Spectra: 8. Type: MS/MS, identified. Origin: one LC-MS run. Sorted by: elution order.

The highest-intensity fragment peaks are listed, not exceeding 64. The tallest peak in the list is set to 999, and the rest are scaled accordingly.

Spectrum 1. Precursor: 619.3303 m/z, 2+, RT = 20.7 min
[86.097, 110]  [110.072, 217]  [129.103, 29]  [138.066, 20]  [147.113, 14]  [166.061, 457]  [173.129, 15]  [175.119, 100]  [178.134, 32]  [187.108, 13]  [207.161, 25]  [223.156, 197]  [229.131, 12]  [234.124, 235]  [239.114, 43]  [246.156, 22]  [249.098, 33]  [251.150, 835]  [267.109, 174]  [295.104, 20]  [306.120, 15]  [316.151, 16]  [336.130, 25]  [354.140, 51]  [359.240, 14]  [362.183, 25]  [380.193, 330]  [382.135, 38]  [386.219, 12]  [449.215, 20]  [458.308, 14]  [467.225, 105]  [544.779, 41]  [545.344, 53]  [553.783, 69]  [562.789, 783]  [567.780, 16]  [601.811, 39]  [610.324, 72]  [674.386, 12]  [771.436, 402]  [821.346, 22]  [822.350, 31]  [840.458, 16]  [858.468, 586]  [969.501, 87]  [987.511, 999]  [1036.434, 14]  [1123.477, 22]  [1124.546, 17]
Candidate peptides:
* IHESPESVIAR: 99%
Theoretical neutral mass: 1236.6463 Da | Share of listed intensity explained: 83% | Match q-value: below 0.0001 | Residues whose order the peaks leave open: none
Peak labels: {"imm. L/I": 86.097, "imm. H": 110.072, "y1": 175.119, "internal SV": 187.108, "a2": 223.156, "y2-NH3": 229.131, "internal HE-CO": 239.114, "y2": 246.156, "internal HE-H2O": 249.098, "b2": 251.150, "internal HE": 267.109, "internal ESV": 316.151, "internal HES-H2O": 336.130, "internal HES": 354.140, "y3": 359.240, "b3-H2O": 362.183, "b3": 380.193, "y7++": 386.219, "b4-H2O": 449.215, "y4": 458.308, "b4": 467.225, "y5": 545.344, "y10-H2O++": 553.783, "y10++": 562.789, "prec-H2O++": 610.324, "y6": 674.386, "y7": 771.436, "y8-H2O": 840.458, "y8": 858.468, "y9-H2O": 969.501, "y9": 987.511}

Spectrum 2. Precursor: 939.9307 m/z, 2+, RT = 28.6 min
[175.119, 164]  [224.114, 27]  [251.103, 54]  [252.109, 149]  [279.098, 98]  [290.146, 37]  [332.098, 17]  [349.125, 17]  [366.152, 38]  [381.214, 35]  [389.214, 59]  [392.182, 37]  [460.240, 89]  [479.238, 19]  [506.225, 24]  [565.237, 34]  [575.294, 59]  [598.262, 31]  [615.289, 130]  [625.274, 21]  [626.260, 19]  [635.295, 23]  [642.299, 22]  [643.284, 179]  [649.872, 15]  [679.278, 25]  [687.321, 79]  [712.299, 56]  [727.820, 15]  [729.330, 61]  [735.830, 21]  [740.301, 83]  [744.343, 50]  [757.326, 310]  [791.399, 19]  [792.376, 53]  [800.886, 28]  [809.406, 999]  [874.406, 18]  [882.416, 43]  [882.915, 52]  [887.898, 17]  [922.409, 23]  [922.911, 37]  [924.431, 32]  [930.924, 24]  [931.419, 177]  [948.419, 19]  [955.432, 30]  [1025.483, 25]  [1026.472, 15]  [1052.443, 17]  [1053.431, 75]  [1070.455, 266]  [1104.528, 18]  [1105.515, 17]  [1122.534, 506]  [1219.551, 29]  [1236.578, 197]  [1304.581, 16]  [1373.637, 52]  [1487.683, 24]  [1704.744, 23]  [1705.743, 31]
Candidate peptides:
* DYLNHNPTDPHWVDR: 99%
Theoretical neutral mass: 1877.8445 Da | Share of listed intensity explained: 90% | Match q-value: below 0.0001 | Residues whose order the peaks leave open: P10-H11
Peak labels: {"y1": 175.119, "internal NH-CO": 224.114, "a2": 251.103, "internal NH": 252.109, "b2": 279.098, "y2": 290.146, "internal NHN": 366.152, "y3": 389.214, "b3": 392.182, "internal LNHN": 479.238, "b4": 506.225, "y4": 575.294, "a5": 615.289, "b5-H2O": 625.274, "b5-NH3": 626.260, "internal PHWVD": 635.295, "b5": 643.284, "y11++": 687.321, "a6": 729.330, "y12-NH3++": 735.830, "b6-NH3": 740.301, "y12++": 744.343, "b6": 757.326, "y6-H2O": 791.399, "y6-NH3": 792.376, "y13++": 800.886, "y6": 809.406, "y14++": 882.416, "y14++ iso1": 882.915, "y7": 924.431, "prec-H2O++": 930.924, "prec-NH3++": 931.419, "b8": 955.432, "y8": 1025.483, "y8 iso1": 1026.472, "b9-H2O": 1052.443, "b9-NH3": 1053.431, "b9": 1070.455, "y9-H2O": 1104.528, "y9-NH3": 1105.515, "y9": 1122.534, "y10-NH3": 1219.551, "y10": 1236.578, "y11": 1373.637, "y12": 1487.683, "b14": 1704.744, "b14 iso1": 1705.743}

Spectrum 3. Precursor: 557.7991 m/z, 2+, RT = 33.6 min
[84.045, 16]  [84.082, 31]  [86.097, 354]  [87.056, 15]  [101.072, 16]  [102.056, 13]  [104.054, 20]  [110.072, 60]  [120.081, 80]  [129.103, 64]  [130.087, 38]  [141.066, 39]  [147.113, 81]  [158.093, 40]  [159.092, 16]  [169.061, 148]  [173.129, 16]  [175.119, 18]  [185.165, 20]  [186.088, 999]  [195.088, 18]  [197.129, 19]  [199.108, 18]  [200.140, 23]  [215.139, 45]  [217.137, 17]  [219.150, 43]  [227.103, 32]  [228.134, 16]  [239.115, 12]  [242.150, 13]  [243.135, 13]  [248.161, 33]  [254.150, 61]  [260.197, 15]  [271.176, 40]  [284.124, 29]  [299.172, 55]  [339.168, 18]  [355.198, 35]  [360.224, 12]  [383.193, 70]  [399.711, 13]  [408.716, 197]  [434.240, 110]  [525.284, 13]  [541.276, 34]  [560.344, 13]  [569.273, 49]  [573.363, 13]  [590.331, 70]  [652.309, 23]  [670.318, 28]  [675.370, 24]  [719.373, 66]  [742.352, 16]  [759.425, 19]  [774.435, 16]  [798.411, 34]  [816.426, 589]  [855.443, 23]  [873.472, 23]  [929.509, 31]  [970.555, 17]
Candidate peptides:
* ANIPEGVWTK: 99%
Theoretical neutral mass: 1113.5819 Da | Share of listed intensity explained: 80% | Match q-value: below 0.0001 | Residues whose order the peaks leave open: A1-N2, G6-V7
Peak labels: {"imm. E-H2O": 84.045, "imm. K-NH3": 84.082, "imm. L/I": 86.097, "imm. N": 87.056, "imm. E": 102.056, "y1-H2O": 129.103, "y1-NH3": 130.087, "y1": 147.113, "a2": 158.093, "imm. W": 159.092, "b2-NH3": 169.061, "b2": 186.088, "internal PE-CO": 199.108, "internal NI-CO": 200.140, "internal PE": 227.103, "internal NI": 228.134, "y2": 248.161, "a3": 271.176, "internal PEG": 284.124, "b3": 299.172, "internal PEGV": 383.193, "y7-H2O++": 399.711, "y7++": 408.716, "y3": 434.240, "internal PEGVW": 569.273, "y5": 590.331, "internal PEGVWT": 670.318, "y6": 719.373, "y7-H2O": 798.411, "y7": 816.426, "y8": 929.509}
Likely also present: VFQTHSPVVDSINVK [z=3] - y3 360.224, y5 560.344, y6 675.370, y7 774.435, y9 970.555

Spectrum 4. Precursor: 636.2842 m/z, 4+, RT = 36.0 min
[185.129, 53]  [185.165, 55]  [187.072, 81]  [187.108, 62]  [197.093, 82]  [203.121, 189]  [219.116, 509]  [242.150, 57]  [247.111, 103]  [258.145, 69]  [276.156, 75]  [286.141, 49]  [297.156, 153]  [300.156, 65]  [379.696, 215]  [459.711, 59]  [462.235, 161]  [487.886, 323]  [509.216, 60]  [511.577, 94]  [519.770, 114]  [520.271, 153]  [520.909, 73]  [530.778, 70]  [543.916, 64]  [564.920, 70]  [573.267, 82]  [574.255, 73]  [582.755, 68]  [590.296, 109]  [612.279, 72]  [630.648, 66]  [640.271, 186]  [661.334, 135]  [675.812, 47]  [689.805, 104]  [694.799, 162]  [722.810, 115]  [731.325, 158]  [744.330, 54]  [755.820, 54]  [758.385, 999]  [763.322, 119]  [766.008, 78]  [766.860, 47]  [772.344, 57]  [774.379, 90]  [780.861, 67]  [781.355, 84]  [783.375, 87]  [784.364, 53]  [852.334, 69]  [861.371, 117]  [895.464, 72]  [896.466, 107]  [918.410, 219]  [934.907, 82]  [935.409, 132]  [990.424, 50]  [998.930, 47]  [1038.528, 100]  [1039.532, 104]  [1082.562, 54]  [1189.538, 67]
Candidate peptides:
* M[Oxidation]VDALQFHEEHGDVC[Carbamidomethyl]PAQWEK: 99%
Theoretical neutral mass: 2541.1053 Da | Share of listed intensity explained: 54% | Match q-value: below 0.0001 | Residues whose order the peaks leave open: M1-V2, D3-L5, H8-H11, G12-D13, E20-K21
Peak labels: {"internal AL": 185.129, "internal DA": 187.072, "a2": 219.116, "internal LQ": 242.150, "b2": 247.111, "y2-H2O": 258.145, "y2": 276.156, "internal VDA": 286.141, "internal PAQ": 297.156, "internal DAL": 300.156, "y6++": 379.696, "y7++": 459.711, "y3": 462.235, "b13+++": 509.216, "y4-NH3": 573.267, "y4": 590.296, "internal PAQWE": 612.279, "y5": 661.334, "y6": 758.385, "b13++": 763.322, "y19+++": 766.008, "y14++": 861.371, "y7": 918.410, "y15++": 934.907, "y15++ iso1": 935.409, "y16-NH3++": 990.424, "y16++": 998.930, "y10": 1189.538}

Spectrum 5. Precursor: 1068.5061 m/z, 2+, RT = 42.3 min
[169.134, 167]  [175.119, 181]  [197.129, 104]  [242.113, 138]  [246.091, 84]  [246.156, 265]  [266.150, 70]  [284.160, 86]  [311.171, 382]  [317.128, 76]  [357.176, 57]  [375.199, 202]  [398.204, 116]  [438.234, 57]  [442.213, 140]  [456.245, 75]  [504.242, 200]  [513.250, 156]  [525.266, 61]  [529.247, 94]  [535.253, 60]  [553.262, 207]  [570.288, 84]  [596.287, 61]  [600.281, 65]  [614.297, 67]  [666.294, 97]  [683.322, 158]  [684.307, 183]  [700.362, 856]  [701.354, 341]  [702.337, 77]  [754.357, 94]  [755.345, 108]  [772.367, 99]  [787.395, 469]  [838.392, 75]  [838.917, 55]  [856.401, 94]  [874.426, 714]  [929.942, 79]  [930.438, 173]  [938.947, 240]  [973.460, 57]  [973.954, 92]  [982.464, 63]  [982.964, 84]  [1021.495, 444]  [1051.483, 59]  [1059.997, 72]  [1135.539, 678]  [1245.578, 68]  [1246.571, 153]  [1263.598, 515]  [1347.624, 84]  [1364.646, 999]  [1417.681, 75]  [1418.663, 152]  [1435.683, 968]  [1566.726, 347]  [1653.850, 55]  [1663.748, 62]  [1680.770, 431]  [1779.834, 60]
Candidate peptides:
* ATSPVNMATQNFSSPVEEAR: 99%
Theoretical neutral mass: 2134.9953 Da | Share of listed intensity explained: 92% | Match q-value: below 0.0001 | Residues whose order the peaks leave open: A1-T2, P15-V16
Peak labels: {"internal PV-CO": 169.134, "y1": 175.119, "internal PV": 197.129, "b3-H2O": 242.113, "internal NM": 246.091, "y2": 246.156, "internal SPV-H2O": 266.150, "internal SPV": 284.160, "internal PVN": 311.171, "internal NMA": 317.128, "b4": 357.176, "y3": 375.199, "internal SPVN": 398.204, "b5-H2O": 438.234, "internal PVNM": 442.213, "b5": 456.245, "y4": 504.242, "internal PVNMA": 513.250, "b6-NH3": 553.262, "b6": 570.288, "internal PVNMAT": 614.297, "b7-H2O": 683.322, "b7-NH3": 684.307, "y6": 700.362, "y6 iso1": 701.354, "b8-H2O": 754.357, "b8-NH3": 755.345, "b8": 772.367, "y7": 787.395, "y8": 874.426, "y17-H2O++": 929.942, "y17-NH3++": 930.438, "y17++": 938.947, "y18-H2O++": 973.460, "y18-NH3++": 973.954, "y18++": 982.464, "y18++ iso1": 982.964, "y9": 1021.495, "prec-NH3++": 1059.997, "y10": 1135.539, "y11-NH3": 1246.571, "y11": 1263.598, "y12-NH3": 1347.624, "y12": 1364.646, "y13-H2O": 1417.681, "y13": 1435.683, "y14": 1566.726, "y15-NH3": 1663.748, "y15": 1680.770, "y16": 1779.834}

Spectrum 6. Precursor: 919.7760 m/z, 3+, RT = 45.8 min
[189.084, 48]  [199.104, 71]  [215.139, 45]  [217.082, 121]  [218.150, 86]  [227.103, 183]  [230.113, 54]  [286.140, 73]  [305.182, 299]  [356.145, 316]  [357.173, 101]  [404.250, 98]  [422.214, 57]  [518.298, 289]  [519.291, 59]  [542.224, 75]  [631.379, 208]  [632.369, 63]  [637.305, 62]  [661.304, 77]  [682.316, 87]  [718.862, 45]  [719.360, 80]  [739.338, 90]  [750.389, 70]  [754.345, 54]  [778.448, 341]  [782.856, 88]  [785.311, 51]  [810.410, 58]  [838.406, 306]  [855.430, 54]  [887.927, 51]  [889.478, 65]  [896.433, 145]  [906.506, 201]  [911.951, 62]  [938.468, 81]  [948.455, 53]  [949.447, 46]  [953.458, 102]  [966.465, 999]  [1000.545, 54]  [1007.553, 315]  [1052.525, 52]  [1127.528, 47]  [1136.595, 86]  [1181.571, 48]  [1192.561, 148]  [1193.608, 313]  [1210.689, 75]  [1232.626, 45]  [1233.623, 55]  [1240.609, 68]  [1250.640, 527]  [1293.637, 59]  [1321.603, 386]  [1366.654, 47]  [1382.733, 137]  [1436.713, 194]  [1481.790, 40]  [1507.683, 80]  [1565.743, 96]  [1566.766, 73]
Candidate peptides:
* SELSQHGVQPEEWGGETQFINVSAK: 99%
Theoretical neutral mass: 2756.3042 Da | Share of listed intensity explained: 80% | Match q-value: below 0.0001 | Residues whose order the peaks leave open: S1-E2, L3-H6, P10-E11, A24-K25
Peak labels: {"internal PE-CO": 199.104, "b2": 217.082, "y2": 218.150, "internal PE": 227.103, "internal TQ": 230.113, "y3": 305.182, "internal PEE": 356.145, "y4": 404.250, "internal QHGV": 422.214, "y5": 518.298, "internal PEEW": 542.224, "y6": 631.379, "b12++": 661.304, "b6": 682.316, "y13++": 718.862, "b7": 739.338, "b13++": 754.345, "y7": 778.448, "b14++": 782.856, "a8": 810.410, "b8": 838.406, "y16-NH3++": 887.927, "y8-NH3": 889.478, "y16++": 896.433, "y8": 906.506, "a9": 938.468, "b9-H2O": 948.455, "b9-NH3": 949.447, "b9": 966.465, "y9": 1007.553, "y10": 1136.595, "b11": 1192.561, "y11": 1193.608, "y12-H2O": 1232.626, "y12-NH3": 1233.623, "y12": 1250.640, "b12": 1321.603, "y13": 1436.713, "b13": 1507.683}
Likely also present: AVDAVNGPIAQAVIGQDAK [z=2] - b3 286.140, b4 357.173, y10 1000.545, y12 1210.689

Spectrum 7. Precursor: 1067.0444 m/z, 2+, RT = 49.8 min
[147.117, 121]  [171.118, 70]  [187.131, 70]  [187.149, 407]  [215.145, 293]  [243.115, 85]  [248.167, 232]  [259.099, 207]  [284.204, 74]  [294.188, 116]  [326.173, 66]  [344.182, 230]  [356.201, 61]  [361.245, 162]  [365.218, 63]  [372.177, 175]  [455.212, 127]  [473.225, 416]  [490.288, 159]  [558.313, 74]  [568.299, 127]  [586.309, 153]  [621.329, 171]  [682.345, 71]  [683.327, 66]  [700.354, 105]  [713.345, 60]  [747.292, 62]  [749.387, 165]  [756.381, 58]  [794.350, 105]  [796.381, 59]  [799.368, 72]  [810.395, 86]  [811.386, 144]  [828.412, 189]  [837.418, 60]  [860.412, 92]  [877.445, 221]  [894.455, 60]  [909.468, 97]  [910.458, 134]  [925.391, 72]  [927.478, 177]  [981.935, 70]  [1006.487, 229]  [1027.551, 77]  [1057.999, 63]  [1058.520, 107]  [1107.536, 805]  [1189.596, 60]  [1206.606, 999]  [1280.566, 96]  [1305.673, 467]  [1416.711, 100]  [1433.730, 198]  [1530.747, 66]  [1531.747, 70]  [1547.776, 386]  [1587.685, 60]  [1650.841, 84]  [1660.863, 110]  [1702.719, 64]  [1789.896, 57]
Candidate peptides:
* TIEELNQVVTEQQMEITK: 99%
Theoretical neutral mass: 2132.0671 Da | Share of listed intensity explained: 70% | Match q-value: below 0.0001 | Residues whose order the peaks leave open: T1-E3, I16-K18
Peak labels: {"b3-H2O": 326.173, "b3": 344.182, "y3": 361.245, "internal IEE": 372.177, "b4-H2O": 455.212, "b4": 473.225, "y4": 490.288, "a5": 558.313, "b5-H2O": 568.299, "b5": 586.309, "y5": 621.329, "b6-H2O": 682.345, "b6-NH3": 683.327, "b6": 700.354, "y6": 749.387, "b7-H2O": 810.395, "b7-NH3": 811.386, "b7": 828.412, "y7-NH3": 860.412, "y7": 877.445, "b8-H2O": 909.468, "b8-NH3": 910.458, "b8": 927.478, "y8": 1006.487, "prec-NH3++": 1058.520, "y9": 1107.536, "y10": 1206.606, "y11": 1305.673, "y12-NH3": 1416.711, "y12": 1433.730, "y13-NH3": 1530.747, "y13-NH3 iso1": 1531.747, "y13": 1547.776, "y14": 1660.863, "y15": 1789.896}

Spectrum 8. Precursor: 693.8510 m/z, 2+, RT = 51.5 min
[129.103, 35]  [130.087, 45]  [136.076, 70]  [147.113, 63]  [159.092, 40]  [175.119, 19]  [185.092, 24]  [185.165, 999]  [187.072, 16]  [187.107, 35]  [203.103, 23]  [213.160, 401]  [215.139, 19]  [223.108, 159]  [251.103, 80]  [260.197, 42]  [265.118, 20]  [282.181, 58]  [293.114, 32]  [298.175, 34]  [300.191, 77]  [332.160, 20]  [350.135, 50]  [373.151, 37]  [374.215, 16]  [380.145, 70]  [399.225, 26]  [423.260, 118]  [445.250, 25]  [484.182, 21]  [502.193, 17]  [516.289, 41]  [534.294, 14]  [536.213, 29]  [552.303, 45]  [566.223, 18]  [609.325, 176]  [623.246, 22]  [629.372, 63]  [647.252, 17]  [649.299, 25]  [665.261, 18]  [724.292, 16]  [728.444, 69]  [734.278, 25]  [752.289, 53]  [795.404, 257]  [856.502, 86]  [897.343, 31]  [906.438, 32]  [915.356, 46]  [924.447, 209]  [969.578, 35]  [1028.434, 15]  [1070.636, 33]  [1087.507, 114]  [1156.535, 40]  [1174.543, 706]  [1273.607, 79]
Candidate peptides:
* IVSYEWGEYLK: 99%
Theoretical neutral mass: 1385.6867 Da | Share of listed intensity explained: 84% | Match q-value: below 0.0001 | Residues whose order the peaks leave open: none
Peak labels: {"y1-H2O": 129.103, "y1-NH3": 130.087, "imm. Y": 136.076, "y1": 147.113, "imm. W": 159.092, "a2": 185.165, "internal GE": 187.072, "internal VS": 187.107, "b2": 213.160, "internal SY-CO": 223.108, "internal SY": 251.103, "y2": 260.197, "internal YE-CO": 265.118, "b3-H2O": 282.181, "internal YE": 293.114, "b3": 300.191, "internal GEY": 350.135, "internal EWG": 373.151, "internal SYE": 380.145, "y3": 423.260, "internal EWGE": 502.193, "y4-H2O": 534.294, "internal YEWG": 536.213, "y4": 552.303, "internal SYEW": 566.223, "y5": 609.325, "y6": 795.404, "y7-H2O": 906.438, "y7": 924.447, "y8": 1087.507, "y9-H2O": 1156.535, "y9": 1174.543, "y10": 1273.607}

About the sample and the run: The sample was prepared from Photorhabdus laumondii. The study examines how the Hfq-dependent small RNA ArcZ controls specialized metabolite production in entomopathogenic bacteria by base-pairing with the mRNA of the repressor HexA. Label-free proteomics of bacterial cell pellets was used alongside transcriptomics to describe the regulon. Digestion protease: trypsin. The experiment used Q Exactive as its mass spectrometer.